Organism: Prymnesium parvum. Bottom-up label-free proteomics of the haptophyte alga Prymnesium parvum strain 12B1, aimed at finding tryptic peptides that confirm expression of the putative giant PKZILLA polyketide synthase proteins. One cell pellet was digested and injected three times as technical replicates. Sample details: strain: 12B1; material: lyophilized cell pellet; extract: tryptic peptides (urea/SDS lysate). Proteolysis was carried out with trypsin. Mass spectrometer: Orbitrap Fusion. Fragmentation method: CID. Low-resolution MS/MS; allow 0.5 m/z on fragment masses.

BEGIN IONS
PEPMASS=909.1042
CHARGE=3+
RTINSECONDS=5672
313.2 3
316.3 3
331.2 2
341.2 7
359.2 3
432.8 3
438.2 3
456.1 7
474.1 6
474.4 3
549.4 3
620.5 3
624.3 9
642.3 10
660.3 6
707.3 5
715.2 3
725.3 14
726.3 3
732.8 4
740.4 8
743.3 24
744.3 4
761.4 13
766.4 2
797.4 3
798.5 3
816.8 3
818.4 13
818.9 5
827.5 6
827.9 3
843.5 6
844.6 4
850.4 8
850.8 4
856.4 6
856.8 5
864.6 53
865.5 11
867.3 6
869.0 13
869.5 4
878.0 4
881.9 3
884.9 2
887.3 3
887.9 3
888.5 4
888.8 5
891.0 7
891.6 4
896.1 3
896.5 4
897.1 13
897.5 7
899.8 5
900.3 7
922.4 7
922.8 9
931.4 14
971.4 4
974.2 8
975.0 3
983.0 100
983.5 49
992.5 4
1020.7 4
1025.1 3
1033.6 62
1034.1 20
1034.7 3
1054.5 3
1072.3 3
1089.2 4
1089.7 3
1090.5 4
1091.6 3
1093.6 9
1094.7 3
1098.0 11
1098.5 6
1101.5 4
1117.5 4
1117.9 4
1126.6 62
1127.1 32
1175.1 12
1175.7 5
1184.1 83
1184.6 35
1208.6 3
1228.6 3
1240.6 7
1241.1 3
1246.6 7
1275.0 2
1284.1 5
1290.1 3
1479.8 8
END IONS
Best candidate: GTSIDGETPMTRPSSDTQPFAALAFK - 99%
PTMs: none
Chemical formula: C118H185N31O41S
Monoisotopic mass: 2724.3065 Da
Mass error: -5.8 ppm
Matched intensity: 60%
From protein: Elongation factor G, mitochondrial (AB1Y20_018952, A0AB34JSS2)
Position in protein: 327-352
Protein's organism: Prymnesium parvum
Precursor neutral mass: 2724.291 Da
Annotated peaks: 341.2 -> b4-H2O; 359.2 -> b4; 474.1 -> b5; 549.4 -> y5; 620.5 -> y6; 624.3 -> b12 2+; 642.3 -> b7-H2O; 660.3 -> b7; 740.4 -> y14 2+; 743.3 -> b8-H2O; 744.3 -> b8-H2O isotope; 761.4 -> b8; 818.4 -> y15 2+; 864.6 -> y8; 865.5 -> y8 isotope; 869.0 -> y16 2+; 922.8 -> b18-H2O 2+ or b18-NH3 2+; 931.4 -> b18 2+; 974.2 -> y18-H2O 2+; 983.0 -> y18 2+; 992.5 -> y9; 1033.6 -> y19 2+; 1090.5 -> b11; 1091.6 -> b11 isotope; 1093.6 -> y10; 1094.7 -> y10 isotope; 1098.0 -> y20 2+; 1126.6 -> y21 2+; 1175.1 -> y22-H2O 2+; 1184.1 -> y22 2+; 1208.6 -> y11; 1228.6 -> b12-H2O; 1240.6 -> y23 2+; 1246.6 -> b12; 1284.1 -> y24 2+; 1479.8 -> y14